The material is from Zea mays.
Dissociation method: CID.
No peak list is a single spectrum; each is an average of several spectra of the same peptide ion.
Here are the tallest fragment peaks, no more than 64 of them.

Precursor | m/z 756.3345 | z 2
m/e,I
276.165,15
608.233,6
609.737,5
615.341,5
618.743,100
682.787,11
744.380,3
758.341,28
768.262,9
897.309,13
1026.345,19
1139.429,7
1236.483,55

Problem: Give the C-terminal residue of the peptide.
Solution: R = arginine.

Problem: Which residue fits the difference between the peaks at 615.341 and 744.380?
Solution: A gap of 129.039 fits glutamate (E), residue mass 129.043.

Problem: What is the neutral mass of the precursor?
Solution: 1510.654 Da, where the mass equals 2 times (m/z − 1.00728).

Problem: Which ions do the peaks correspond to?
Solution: 608.233 y(5); 768.262 y(6); 897.309 y(7); 1026.345 y(8); 1139.429 y(9); 1236.483 y(10); 618.743 y(10)²⁺; 682.787 y(11)²⁺; 276.165 b(2); 615.341 b(5); 744.380 b(6); 609.737 y(10)-H2O²⁺

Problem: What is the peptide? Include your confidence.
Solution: FKPIEEC[+57.0215]C[+57.0215]SEGR
Confidence: firm

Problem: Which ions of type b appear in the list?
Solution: b2, b5 and b6.

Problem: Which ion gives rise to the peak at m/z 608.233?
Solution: m/z 608.233 is assigned as y(5), that is, the last 5 residues (CSEGR), charge 1+.

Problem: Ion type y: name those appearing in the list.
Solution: y5, y6, y7, y8, y9, y10 and y11.